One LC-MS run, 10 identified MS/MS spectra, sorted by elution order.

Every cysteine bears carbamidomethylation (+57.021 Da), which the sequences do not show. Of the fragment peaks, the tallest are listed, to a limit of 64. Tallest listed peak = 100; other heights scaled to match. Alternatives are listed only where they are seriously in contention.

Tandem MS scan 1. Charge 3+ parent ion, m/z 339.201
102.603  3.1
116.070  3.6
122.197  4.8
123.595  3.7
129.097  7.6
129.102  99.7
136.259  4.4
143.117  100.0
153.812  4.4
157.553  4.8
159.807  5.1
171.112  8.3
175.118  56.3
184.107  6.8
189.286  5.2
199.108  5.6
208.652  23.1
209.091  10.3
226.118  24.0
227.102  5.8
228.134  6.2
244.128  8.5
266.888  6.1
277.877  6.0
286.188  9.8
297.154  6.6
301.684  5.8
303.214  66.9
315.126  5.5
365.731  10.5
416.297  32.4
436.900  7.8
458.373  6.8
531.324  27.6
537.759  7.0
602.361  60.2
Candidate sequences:
  GIDKADIKR (confidence 0.99)
Formula: C43H78N14O14
Source protein: Elongation factor Tu (tuf, A5FIJ9)
Location: 282-290
Assigned peaks: 143.117 -> a2; 171.112 -> b2; 175.118 -> y1; 199.108 -> b4-NH3++; 208.652 -> y3++; 244.128 -> int(DK); 286.188 -> y2-NH3; 301.684 -> y5++; 303.214 -> y2; 365.731 -> y6++; 416.297 -> y3; 531.324 -> y4; 602.361 -> y5

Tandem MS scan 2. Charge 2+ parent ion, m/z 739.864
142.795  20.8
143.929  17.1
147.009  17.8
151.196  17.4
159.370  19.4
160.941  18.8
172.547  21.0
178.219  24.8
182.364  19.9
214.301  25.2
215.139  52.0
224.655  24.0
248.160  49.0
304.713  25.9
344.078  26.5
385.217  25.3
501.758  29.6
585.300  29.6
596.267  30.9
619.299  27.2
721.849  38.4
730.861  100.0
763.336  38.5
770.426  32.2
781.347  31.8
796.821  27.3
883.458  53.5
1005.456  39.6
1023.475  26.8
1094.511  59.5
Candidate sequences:
  ELTDHNALEAHTK (confidence 0.99)
Formula: C62H99N19O23
Source protein: VIT family protein (Fjoh_4471, A5FBE1)
Location: 117-129
Assigned peaks: 215.139 -> a2; 248.160 -> y2; 385.217 -> y3; 501.758 -> y9-H2O++; 585.300 -> y5; 596.267 -> b5; 730.861 -> precursor-H2O++; 763.336 -> b7-H2O; 781.347 -> b7; 883.458 -> y8; 1005.456 -> b9-H2O; 1023.475 -> b9; 1094.511 -> b10

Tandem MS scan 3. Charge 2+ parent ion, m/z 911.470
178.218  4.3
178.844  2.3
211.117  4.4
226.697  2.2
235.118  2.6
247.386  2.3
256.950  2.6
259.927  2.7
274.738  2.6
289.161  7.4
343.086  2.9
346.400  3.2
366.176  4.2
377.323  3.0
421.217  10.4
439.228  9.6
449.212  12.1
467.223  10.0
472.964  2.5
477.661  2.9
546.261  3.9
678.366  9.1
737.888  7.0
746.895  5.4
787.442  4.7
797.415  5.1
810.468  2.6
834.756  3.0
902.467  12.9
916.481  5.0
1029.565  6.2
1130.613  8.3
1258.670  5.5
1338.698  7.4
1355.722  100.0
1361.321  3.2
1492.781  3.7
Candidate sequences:
  EVTHPQTIELKQENR (confidence 0.99)
Formula: C77H128N24O27
Source protein: DNA mismatch repair protein MutS domain protein (Fjoh_2913, A5FFT2)
Location: 322-336
Assigned peaks: 235.118 -> int(HP); 289.161 -> y2; 439.228 -> a4; 449.212 -> b4-H2O; 467.223 -> b4; 546.261 -> y4; 678.366 -> y11++; 737.888 -> y12-H2O++; 746.895 -> y12++; 787.442 -> y6; 797.415 -> y13++; 902.467 -> precursor-H2O++; 916.481 -> y7; 1029.565 -> y8; 1130.613 -> y9; 1258.670 -> y10; 1338.698 -> y11-NH3; 1355.722 -> y11; 1492.781 -> y12

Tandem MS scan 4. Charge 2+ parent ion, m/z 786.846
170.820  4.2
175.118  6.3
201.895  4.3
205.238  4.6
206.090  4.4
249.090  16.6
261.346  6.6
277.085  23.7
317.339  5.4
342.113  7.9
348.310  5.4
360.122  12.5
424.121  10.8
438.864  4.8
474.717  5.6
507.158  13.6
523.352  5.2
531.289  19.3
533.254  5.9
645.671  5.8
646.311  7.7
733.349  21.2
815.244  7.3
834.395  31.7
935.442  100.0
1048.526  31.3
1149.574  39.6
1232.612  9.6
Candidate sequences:
  M[Oxidation]EM[Oxidation]TLTTSDEQVR (confidence 0.99)
Formula: C61H105N17O27S2
Source protein: Cytochrome c oxidase, subunit III (Fjoh_1659, A5FJD1)
Location: 1-13
Assigned peaks: 175.118 -> y1; 249.090 -> a2; 277.085 -> b2; 360.122 -> b3-CH4SO; 424.121 -> b3; 507.158 -> b4-H2O; 531.289 -> y4; 646.311 -> y5; 733.349 -> y6; 834.395 -> y7; 935.442 -> y8; 1048.526 -> y9; 1149.574 -> y10; 1232.612 -> y11-CH4SO

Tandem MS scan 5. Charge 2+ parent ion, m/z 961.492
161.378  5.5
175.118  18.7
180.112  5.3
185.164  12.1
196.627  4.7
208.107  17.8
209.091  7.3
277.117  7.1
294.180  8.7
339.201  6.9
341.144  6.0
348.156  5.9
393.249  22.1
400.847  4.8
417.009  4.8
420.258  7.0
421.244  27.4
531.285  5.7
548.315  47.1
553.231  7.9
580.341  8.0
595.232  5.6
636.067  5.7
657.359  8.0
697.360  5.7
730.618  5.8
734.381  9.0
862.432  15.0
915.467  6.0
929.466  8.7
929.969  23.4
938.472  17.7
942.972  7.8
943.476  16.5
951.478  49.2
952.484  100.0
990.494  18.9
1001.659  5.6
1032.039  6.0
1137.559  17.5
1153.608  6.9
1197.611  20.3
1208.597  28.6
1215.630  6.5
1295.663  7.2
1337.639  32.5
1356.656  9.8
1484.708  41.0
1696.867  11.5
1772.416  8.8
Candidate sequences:
  QPLVFEAFQQADGSTKR (confidence 0.99)
Formula: C85H132N24O27
Source protein: histidine kinase (Fjoh_3354, A5FEK4)
Location: 687-703
Assigned peaks: 175.118 -> y1; 208.107 -> b2-H2O; 209.091 -> b2-NH3; 277.117 -> int(FE); 339.201 -> b3; 348.156 -> int(FEA); 420.258 -> b4-H2O; 421.244 -> b4-NH3; 531.285 -> y5-NH3; 548.315 -> y5; 657.359 -> int(PLVFEA); 697.360 -> b6-NH3; 734.381 -> y7; 862.432 -> y8; 952.484 -> precursor-H2O++; 990.494 -> y9; 1137.559 -> y10; 1208.597 -> y11; 1337.639 -> y12; 1356.656 -> b12-H2O; 1484.708 -> y13; 1696.867 -> y15

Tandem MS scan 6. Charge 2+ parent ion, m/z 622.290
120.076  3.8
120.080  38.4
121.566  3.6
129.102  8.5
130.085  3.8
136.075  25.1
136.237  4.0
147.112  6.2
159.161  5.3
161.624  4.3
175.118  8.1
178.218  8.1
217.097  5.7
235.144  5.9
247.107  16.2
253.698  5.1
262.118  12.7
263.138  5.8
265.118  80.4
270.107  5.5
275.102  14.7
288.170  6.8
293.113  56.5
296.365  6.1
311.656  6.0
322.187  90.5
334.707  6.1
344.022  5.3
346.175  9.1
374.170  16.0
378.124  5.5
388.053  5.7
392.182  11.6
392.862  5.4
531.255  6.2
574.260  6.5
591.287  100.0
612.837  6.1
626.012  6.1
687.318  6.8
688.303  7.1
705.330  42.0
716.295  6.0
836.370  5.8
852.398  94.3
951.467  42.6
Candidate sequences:
  EYVFNPGDFR (confidence 0.99)
Formula: C58H78N14O17
Source protein: Helix-turn-helix-domain containing protein, AraC type (Fjoh_4000, A5FCR3)
Location: 50-59
Assigned peaks: 120.080 -> immonium F; 136.075 -> immonium Y; 175.118 -> y1; 235.144 -> int(YV-CO); 262.118 -> int(FN); 263.138 -> int(YV); 265.118 -> a2; 270.107 -> int(PGD); 275.102 -> b2-H2O; 293.113 -> b2; 322.187 -> y2; 374.170 -> b3-H2O; 392.182 -> b3; 574.260 -> y5-NH3; 591.287 -> y5; 687.318 -> y6-H2O; 688.303 -> y6-NH3; 705.330 -> y6; 852.398 -> y7; 951.467 -> y8

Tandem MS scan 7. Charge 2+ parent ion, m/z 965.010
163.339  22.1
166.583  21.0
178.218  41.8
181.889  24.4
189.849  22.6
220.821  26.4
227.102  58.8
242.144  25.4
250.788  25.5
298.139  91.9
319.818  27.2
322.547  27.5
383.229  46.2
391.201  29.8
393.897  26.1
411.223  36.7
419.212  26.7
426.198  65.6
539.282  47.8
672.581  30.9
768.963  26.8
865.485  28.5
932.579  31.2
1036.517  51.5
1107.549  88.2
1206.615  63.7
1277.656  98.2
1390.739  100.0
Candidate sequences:
  GAPEAILAVATLSDTEKDK (confidence 0.90)
Formula: C83H141N21O31
Source protein: ATPase, P-type (Transporting), HAD superfamily, subfamily IC (Fjoh_4474, A5FBE4)
Location: 411-429
Assigned peaks: 227.102 -> int(PE); 298.139 -> int(APE); 411.223 -> int(PEAI); 426.198 -> b5; 539.282 -> b6; 1036.517 -> y9; 1107.549 -> y10; 1206.615 -> y11; 1277.656 -> y12; 1390.739 -> y13

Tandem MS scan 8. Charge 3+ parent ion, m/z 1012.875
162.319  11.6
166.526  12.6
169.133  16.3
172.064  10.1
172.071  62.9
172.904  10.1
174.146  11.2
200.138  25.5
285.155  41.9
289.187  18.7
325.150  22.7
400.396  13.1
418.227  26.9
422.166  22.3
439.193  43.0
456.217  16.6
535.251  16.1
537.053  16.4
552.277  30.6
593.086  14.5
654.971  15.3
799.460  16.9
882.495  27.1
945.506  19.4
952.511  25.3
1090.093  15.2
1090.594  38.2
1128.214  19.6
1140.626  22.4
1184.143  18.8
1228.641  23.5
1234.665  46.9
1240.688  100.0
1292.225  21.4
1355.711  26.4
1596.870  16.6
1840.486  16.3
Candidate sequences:
  GNLGNITSTGPVTIDKLDPAKVQEAVEAAK (confidence 0.90)
Formula: C131H222N36O46
Source protein: Candidate beta-glycosidase Glycoside hydrolase family 3 (Fjoh_0775, A5FLV3)
Location: 447-476
Assigned peaks: 172.071 -> b2; 200.138 -> y2-H2O; 285.155 -> b3; 289.187 -> y3; 325.150 -> b4-NH3; 418.227 -> y4; 439.193 -> b5-NH3; 456.217 -> b5; 552.277 -> b6-NH3; 1090.093 -> y21++; 1090.594 -> y21++ isotope; 1140.626 -> y22++; 1184.143 -> y23++; 1234.665 -> y24++; 1240.688 -> y12; 1355.711 -> y13; 1596.870 -> y15

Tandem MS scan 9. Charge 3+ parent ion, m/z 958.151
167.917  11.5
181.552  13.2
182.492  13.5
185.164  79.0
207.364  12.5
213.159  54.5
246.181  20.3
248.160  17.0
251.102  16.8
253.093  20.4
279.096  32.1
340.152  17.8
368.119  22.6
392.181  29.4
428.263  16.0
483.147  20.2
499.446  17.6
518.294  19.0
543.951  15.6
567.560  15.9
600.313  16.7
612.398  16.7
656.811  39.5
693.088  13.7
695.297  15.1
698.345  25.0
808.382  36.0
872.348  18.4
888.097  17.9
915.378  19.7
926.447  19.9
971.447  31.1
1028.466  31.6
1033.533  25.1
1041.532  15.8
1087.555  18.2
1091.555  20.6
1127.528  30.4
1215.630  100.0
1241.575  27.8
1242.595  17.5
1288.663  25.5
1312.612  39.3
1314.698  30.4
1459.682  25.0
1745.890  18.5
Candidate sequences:
  LVIDDHDYGVNAFVVPLRDTDGNTVK (confidence 0.90)
Formula: C127H198N34O42
Source protein: acyl-CoA oxidase (Fjoh_3394, A5FEF7)
Location: 324-349
Assigned peaks: 185.164 -> a2; 213.159 -> b2; 246.181 -> y2; 251.102 -> int(DY-CO); 253.093 -> int(DH); 279.096 -> int(DY); 368.119 -> int(DDH); 483.147 -> int(DDHD); 518.294 -> y5; 656.811 -> b12++; 698.345 -> int(PLRDTD); 808.382 -> b7; 971.447 -> b8; 1028.466 -> b9; 1127.528 -> b10; 1215.630 -> y11; 1241.575 -> b11; 1312.612 -> b12; 1314.698 -> y12; 1459.682 -> b13

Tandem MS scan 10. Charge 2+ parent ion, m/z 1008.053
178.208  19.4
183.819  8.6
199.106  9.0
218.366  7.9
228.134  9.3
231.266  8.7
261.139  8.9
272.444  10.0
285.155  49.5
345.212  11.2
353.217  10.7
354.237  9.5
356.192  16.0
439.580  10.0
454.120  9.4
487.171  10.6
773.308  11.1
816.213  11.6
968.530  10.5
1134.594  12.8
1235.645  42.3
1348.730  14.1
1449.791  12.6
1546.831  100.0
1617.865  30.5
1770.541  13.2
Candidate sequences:
  INGIAPTITETSLSESILR (confidence 0.90)
Formula: C87H151N23O31
Source protein: Short-chain dehydrogenase/reductase SDR (Fjoh_3742, A5FDG5)
Location: 155-173
Assigned peaks: 199.106 -> int(PT); 228.134 -> b2; 285.155 -> b3; 356.192 -> int(NGIA); 1134.594 -> y10; 1235.645 -> y11; 1348.730 -> y12; 1546.831 -> y14; 1617.865 -> y15

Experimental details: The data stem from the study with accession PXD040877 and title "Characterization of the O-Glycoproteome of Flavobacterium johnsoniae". Organism: Flavobacterium johnsoniae UW101. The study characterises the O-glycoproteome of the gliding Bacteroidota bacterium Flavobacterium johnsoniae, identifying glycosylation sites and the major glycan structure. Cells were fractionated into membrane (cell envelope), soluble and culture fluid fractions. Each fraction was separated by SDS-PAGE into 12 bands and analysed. The sample: strain: UW101; extract: SDS-PAGE gel bands, trypsin digest. Proteolysis was carried out with trypsin. The measurements were made on Orbitrap Fusion Lumos.